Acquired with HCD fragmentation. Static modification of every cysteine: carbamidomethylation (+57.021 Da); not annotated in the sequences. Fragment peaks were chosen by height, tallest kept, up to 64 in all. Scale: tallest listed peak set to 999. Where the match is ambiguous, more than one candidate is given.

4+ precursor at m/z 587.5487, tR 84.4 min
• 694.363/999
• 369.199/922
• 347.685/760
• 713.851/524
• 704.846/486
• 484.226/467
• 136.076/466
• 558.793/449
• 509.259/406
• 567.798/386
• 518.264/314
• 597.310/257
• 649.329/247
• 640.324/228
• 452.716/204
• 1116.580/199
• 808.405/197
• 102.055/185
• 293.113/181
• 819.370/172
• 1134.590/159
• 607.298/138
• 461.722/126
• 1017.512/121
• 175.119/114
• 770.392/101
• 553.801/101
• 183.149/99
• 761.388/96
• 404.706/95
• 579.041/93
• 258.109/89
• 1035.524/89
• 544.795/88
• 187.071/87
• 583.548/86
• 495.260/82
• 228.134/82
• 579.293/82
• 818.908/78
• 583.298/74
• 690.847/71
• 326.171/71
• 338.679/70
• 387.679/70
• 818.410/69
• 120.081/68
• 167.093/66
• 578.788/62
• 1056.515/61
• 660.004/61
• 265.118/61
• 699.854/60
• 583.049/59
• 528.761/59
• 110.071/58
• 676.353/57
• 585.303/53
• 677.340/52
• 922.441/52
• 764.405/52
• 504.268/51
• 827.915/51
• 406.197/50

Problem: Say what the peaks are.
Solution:
y3	369.199
y4	484.226
y5	597.310
y6	694.363
y6++	347.685
y7	808.405
y7++	404.706
y10++	607.298
b2	187.071
b3	258.109
b8	922.441
b8++	461.722
b9	1035.524
b9++	518.264
b10	1134.590
b10++	567.798
b11++	649.329
b12++	713.851
b13++	770.392
y6-H2O	676.353
y6-NH3	677.340
y6-H2O++	338.679
b8-H2O++	452.716
b9-H2O	1017.512
b9-H2O++	509.259
b10-H2O	1116.580
b10-H2O++	558.793
b11-H2O++	640.324
b12-H2O++	704.846
b13-H2O++	761.388
b14-H2O++	818.410
b14-NH3++	818.908
a1	102.055
parent-H2O++++	583.049
parent-NH3++++	583.298
internal-LN	228.134
internal-YE-CO	265.118
internal-YE	293.113
internal-PLD	326.171
internal-YEL	406.197
imm(H)	110.071
imm(Y)	136.076
parent-NH3++++ M+1	583.548

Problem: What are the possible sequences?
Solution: EGAIHREELVYELNPLDHRG
ID confidence: very strong
Lower-ranked matches: n/a

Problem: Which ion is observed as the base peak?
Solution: The peak at m/z 694.363 comes from y6, that is, the last 6 residues (PLDHRG), charge 1+.

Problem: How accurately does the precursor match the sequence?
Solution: m/z calculated: 587.5502. Resulting error: -2.5 ppm.

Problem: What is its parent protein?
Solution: Complement C4-A (C4A, P0C0L4), residues 936 to 955; the same sequence is also encoded elsewhere (other genes: 1).